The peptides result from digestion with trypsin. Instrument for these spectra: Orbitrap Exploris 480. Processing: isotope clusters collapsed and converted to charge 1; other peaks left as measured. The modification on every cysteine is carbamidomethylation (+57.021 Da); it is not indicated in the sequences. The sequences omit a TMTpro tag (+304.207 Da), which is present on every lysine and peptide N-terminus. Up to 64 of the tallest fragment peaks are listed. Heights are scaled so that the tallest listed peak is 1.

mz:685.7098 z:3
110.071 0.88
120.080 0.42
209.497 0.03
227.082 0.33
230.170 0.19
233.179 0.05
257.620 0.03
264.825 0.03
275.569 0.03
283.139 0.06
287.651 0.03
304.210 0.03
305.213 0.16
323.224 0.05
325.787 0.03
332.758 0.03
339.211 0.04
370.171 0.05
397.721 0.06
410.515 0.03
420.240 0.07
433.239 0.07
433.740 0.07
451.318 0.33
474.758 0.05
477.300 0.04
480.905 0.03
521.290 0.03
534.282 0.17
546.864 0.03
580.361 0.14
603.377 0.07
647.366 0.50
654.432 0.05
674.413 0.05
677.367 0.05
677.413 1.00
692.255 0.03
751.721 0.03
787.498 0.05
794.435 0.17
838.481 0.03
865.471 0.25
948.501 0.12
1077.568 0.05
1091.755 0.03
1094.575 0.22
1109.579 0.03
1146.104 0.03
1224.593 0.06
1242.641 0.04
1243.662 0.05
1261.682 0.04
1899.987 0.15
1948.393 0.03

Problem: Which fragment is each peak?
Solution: 677.413 is y3+ | 110.071 is imm H | 647.366 is b3+ | 120.080 is imm F | 451.318 is y1+ | 865.471 is b5+ | 1094.575 is b7+ | 794.435 is b4+ | 534.282 is b2+ | 305.213 is cleaved tag | 580.361 is y2+ | 948.501 is b6-H2O+ | 420.240 is b1+ | 1243.662 is y8-H2O+ | 1261.682 is y8+ | 339.211 is y3++

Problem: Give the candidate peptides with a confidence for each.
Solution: DNIFATQFHPEK
Match confidence: 99%

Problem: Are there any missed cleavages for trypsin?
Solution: No, none.

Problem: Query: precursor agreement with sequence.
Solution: The calculated m/z equals 685.7100; accordingly, the error equals -0.3 ppm.

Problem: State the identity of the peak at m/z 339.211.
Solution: Assignment for m/z 339.211: y3++, i.e. the last 3 residues (PEK), charge 2+.